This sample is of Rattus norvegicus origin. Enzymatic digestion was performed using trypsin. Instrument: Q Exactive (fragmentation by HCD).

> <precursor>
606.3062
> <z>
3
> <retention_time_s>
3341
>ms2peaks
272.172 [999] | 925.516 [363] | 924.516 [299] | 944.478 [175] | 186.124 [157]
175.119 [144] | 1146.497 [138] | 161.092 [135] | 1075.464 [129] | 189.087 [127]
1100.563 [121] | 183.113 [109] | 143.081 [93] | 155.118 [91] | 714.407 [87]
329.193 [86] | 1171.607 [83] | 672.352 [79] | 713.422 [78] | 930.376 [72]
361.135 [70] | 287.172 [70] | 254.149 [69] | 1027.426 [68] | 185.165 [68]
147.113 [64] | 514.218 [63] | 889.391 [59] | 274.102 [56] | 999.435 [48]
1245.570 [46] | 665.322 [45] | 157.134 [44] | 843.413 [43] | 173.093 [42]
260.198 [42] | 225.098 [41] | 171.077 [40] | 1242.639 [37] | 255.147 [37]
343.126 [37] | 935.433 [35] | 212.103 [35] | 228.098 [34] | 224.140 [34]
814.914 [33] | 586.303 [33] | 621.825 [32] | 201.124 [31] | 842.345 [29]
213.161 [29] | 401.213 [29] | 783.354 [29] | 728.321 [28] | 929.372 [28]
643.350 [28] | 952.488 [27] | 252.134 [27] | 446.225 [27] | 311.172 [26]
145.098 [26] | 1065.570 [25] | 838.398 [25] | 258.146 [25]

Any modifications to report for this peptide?
No reportable modification.

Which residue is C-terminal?
The residue is arginine (R).

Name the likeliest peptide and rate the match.
STGDITAAGVTEANKEPR
Conf.: 99%

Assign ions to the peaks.
y1 = 175.119; y2 = 272.172; y3 = 401.213; y5 = 643.350; y8 = 944.478; y10 = 1100.563; y11 = 1171.607; y11++ = 586.303; y12 = 1242.639; y12++ = 621.825; y13++ = 672.352; y16++ = 814.914; b2 = 189.087; b4 = 361.135; y2-NH3 = 255.147; b2-H2O = 171.077; b3-H2O = 228.098; b4-H2O = 343.126; a2 = 161.092; internal AA = 143.081; internal TA-CO = 145.098; internal TA = 173.093; internal VT-H2O = 183.113; internal VT = 201.124; internal KE = 258.146; internal TGD = 274.102
Apparently also in the isolation window: TGKPNPDQLLK (2+), giving y1 = 147.113; y2 = 260.198; b3 = 287.172; y6 = 713.422; b8 = 838.398; y8 = 924.516